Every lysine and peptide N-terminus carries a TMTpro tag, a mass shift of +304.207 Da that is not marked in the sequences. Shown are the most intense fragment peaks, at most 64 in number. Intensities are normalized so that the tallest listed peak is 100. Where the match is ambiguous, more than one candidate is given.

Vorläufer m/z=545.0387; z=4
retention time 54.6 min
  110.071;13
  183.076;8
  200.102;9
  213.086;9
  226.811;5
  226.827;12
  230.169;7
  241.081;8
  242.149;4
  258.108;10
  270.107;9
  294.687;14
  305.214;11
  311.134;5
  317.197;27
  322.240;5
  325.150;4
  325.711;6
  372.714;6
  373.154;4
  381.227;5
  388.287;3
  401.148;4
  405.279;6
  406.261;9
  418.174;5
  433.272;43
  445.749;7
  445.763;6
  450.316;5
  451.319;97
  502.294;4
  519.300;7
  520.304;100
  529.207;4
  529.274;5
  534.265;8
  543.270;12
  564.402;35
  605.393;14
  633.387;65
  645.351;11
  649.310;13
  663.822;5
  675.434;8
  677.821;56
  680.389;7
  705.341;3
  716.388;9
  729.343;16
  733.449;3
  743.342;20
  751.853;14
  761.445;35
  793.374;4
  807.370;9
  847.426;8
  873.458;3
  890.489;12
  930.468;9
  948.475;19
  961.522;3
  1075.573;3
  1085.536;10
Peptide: QPDAMTHPDGMQIK
Assignment confidence: 99%
PTMs: only the fixed ones
Chemical formula: C81[13C]14H155N21[15N]4O28S2
Calculated monoisotopic mass: 2176.1266 Da
Mass error: -0.4 ppm
Intensity explained: 48%
Backbone bonds with an ion: 11 of 13
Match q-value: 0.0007
Order taken from the database: P2-D3, P8-D9
Interpreted peaks: 110.071 immonium H, 213.086 internal PD, 242.149 internal QI, 270.107 internal PDG, 305.214 whole tag, 401.148 internal PDGM, 405.279 a1, 433.272 b1, 451.319 y1, 529.207 internal PDGMQ, 534.265 b7-18(2+), 543.270 b7(2+), 564.402 y2, 645.351 b3, 649.310 b9(2+), 675.434 y3-17, 677.821 b10(2+), 716.388 b4, 743.342 b11(2+), 807.370 b12(2+), 847.426 b5, 930.468 b6-18, 948.475 b6, 1075.573 y7-17, 1085.536 b7

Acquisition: Digestion protease: trypsin. These spectra were measured on Orbitrap Fusion Lumos.